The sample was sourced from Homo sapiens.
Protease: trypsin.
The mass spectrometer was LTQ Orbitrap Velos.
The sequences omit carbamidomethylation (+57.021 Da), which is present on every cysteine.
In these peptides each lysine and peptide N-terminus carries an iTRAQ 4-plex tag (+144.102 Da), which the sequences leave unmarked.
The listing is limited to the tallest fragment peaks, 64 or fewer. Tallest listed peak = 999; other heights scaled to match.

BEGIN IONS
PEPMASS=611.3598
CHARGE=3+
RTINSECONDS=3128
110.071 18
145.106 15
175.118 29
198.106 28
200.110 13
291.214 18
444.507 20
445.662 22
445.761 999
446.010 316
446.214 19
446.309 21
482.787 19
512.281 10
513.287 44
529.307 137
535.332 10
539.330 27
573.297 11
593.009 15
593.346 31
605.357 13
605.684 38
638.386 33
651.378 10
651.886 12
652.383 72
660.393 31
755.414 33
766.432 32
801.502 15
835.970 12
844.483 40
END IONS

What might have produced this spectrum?
RPDLEIYKPGLSR
How sure: 0.99

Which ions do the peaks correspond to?
145.106 (cleaved tag) | 175.118 (y1) | 482.787 (y7^2) | 512.281 (y5-17) | 513.287 (b3) | 529.307 (y5) | 539.330 (y8^2) | 605.357 (parent-18^3) | 605.684 (parent-17^3) | 652.383 (b8^2) | 660.393 (y10^2) | 755.414 (b5) | 766.432 (y12^2) | 801.502 (y6)